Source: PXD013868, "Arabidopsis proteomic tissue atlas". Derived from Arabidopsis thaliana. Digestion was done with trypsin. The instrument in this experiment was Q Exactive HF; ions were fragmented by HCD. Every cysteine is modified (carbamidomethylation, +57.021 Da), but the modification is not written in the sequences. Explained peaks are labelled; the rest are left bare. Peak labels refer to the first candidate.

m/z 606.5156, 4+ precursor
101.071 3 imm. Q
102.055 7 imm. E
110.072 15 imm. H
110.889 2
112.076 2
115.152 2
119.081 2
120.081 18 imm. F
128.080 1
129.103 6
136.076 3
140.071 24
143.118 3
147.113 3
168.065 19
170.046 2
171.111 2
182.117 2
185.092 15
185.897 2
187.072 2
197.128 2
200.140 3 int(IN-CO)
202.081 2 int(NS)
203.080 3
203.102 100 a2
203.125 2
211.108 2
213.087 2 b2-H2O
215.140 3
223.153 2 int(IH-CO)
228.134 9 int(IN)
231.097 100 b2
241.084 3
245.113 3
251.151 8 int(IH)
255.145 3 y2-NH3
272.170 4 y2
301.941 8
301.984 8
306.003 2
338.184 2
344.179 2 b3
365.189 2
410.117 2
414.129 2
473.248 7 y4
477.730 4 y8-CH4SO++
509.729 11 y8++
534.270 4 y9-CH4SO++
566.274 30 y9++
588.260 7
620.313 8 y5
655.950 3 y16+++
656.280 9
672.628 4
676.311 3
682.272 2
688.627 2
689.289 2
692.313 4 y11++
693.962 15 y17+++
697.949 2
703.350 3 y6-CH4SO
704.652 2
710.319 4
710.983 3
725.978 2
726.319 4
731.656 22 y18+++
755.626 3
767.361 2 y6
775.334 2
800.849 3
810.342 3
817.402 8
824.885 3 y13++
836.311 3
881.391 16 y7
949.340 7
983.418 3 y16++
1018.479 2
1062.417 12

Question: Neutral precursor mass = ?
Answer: By the relation M = (m/z − 1.00728) × 4, M is 2422.033 Da.

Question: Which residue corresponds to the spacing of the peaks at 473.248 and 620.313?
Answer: The spacing comes out at 147.065. That corresponds to phenylalanine (F), residue mass 147.068.

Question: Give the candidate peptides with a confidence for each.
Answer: {"TEINSDDHQHDIHNM(ox)FSNPR": 0.99}

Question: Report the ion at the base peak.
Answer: That's a2 at m/z 203.102, in other words the first 2 residues (TE), charge 1+, minus CO.

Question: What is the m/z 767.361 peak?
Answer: m/z 767.361: y6, the last 6 residues (MFSNPR), charge 1+.

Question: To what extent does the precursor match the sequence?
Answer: Calculated m/z 606.5162 implies an error of -1.0 ppm.